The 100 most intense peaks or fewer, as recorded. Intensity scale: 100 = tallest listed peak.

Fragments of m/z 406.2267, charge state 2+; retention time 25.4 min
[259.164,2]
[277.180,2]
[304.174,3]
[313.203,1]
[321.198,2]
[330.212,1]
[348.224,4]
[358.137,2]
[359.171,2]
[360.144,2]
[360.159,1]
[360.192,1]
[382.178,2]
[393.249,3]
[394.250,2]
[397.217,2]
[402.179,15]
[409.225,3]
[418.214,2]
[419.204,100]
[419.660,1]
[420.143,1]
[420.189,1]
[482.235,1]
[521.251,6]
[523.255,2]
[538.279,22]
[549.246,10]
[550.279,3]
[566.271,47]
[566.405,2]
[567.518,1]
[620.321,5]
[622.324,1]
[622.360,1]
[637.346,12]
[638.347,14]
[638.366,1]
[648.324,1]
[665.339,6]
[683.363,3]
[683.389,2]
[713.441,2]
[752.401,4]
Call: D(-18.01)IAHFVK
Certainty: tentative, 50%
Peak identities: 393.249 [y3+] | 397.217 [precursor-H2O++] | 419.204 [b4+] | 538.279 [a5+] | 566.271 [b5+] | 637.346 [a6+] | 665.339 [b6+]

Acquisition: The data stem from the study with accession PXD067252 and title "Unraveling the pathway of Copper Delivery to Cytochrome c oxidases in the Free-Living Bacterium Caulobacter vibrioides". This one is from Caulobacter vibrioides NA1000. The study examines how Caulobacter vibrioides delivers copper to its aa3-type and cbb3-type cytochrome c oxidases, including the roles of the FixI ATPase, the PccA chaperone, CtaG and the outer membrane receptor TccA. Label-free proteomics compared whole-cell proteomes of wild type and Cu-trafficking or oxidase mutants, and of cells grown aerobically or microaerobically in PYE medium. Conditions of this sample: strain: NA1000; material: whole cells. The proteins underwent trypsin digestion. Acquired on timsTOF Pro.